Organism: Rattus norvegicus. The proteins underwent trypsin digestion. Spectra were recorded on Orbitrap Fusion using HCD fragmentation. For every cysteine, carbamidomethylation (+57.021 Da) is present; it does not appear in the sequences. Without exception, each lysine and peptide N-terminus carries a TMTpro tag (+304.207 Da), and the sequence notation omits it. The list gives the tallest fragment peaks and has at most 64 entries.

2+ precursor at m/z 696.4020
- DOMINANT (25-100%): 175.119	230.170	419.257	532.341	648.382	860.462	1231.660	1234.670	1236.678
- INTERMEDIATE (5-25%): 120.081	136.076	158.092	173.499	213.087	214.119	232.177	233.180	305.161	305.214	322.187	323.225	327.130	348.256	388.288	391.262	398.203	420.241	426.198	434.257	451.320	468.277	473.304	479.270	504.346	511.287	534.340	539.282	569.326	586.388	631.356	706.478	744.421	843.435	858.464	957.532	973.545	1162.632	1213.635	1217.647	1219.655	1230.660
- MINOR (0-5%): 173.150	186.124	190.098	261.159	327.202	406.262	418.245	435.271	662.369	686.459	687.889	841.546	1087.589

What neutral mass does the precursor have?
Result 1390.789 Da; calc: (m/z − 1.00728) × 2.

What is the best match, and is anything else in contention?
NIPDNVIFR
Estimated confidence: 99%
Also possible: none

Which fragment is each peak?
120.081 (Imm-F), 158.092 (y1-17), 175.119 (y1), 186.124 (internal-NV-28), 213.087 (internal-PD), 214.119 (internal-NV), 261.159 (internal-IF), 305.161 (y2-17), 305.214 (tag ion), 322.187 (y2), 327.130 (internal-PDN), 327.202 (internal-NVI), 391.262 (a1), 418.245 (y3-17), 419.257 (b1), 426.198 (internal-PDNV), 435.271 (y3), 504.346 (a2), 532.341 (b2), 534.340 (y4), 539.282 (internal-PDNVI), 631.356 (y5-17), 648.382 (y5), 687.889 (parent-17^2+), 744.421 (b4), 843.435 (y7-17), 858.464 (b5), 860.462 (y7), 957.532 (b6), 973.545 (y8)

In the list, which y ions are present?
y1, y2, y3, y4, y5, y7 and y8.

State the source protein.
Cadherin-7 (Cdh7, Q5DWV2), residues 700 to 708.

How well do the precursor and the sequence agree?
The expected m/z is 696.4019, making the error +0.1 ppm.

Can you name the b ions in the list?
b1, b2, b4, b5 and b6.